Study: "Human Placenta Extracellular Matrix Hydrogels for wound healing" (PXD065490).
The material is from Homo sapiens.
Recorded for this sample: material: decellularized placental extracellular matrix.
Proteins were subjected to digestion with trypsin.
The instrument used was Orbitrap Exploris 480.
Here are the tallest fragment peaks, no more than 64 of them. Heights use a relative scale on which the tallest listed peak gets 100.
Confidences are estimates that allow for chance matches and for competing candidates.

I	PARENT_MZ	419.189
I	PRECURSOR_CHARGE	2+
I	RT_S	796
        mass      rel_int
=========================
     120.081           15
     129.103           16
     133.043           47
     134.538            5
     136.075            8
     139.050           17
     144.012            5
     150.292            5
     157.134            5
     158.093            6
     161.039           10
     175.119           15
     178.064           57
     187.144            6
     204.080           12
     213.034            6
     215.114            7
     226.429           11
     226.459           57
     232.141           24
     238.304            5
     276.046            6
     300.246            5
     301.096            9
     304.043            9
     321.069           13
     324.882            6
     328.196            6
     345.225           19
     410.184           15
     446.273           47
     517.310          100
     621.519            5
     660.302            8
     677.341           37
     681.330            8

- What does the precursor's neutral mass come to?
  That works out to 836.363 Da: (m/z − 1.00728) × 2.

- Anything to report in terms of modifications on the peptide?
  Yes, list carbamidomethylation on C1 and carbamidomethylation on C2.

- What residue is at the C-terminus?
  Arginine (R)

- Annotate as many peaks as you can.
  175.119: y1, 232.141: y2, 345.225: y3, 446.273: y4, 517.310: y5, 677.341: y6, 321.069: b2, 158.093: y1-NH3, 215.114: y2-NH3, 328.196: y3-NH3, 133.043: a1, 410.184: precursor-H2O^2+

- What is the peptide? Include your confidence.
  C[Carbamidomethyl]C[Carbamidomethyl]ATIGR (0.99)

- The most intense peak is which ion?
  The peak at m/z 517.310 is the ion y5, which here means the last 5 residues (ATIGR), charge 1+.